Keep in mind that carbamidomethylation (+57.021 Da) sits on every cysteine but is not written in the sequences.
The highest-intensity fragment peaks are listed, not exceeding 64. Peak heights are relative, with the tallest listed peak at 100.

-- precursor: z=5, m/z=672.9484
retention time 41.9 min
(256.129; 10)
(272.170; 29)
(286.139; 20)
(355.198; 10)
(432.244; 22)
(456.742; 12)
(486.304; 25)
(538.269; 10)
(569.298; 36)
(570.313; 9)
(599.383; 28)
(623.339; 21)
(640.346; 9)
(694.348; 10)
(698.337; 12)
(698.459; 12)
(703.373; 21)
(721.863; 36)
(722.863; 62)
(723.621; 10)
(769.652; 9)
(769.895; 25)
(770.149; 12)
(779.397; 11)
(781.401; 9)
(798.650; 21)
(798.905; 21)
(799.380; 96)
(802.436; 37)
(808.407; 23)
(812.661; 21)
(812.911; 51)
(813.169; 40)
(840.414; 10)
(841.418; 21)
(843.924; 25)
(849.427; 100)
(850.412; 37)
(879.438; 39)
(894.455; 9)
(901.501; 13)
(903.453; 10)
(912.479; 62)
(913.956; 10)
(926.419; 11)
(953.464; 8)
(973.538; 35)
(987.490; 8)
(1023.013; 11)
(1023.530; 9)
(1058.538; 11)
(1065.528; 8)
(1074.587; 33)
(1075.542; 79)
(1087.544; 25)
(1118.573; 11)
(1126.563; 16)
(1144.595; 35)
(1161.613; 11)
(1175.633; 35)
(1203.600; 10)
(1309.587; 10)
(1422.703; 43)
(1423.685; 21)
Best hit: LGDSVTTDHISPAGAIKPGTPAAQYLTEHGVEK
Chance of being right: 0.90
Mass error: +1.7 ppm; Matched intensity: 39%; Bonds covered: 13 of 32; Species: Amycolatopsis mediterranei; Order not fixed by the main ion series: L1-D3, S4-H9, S11-A15, I16-K17, P18-T20, P21-A23, G30-K33
Fragment assignments: 432.244: y4+, 569.298: y5+, 698.337: y6+, 799.380: y7+, 912.479: y8+, 456.742: y8++, 1075.542: y9+, 538.269: y9++, 1203.600: y10+, 721.863: y13++, 849.427: y16++, 1161.613: y23++, 286.139: b3+, 926.419: b9+, 1422.703: b15+, 640.346: b20+++, 894.455: y8-H2O+, 840.414: y16-H2O++, 256.129: int SPA

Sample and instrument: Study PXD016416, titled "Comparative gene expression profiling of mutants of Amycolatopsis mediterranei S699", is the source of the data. Taxonomy: Amycolatopsis mediterranei S699. The peptides result from digestion with trypsin. Instrument: Q Exactive.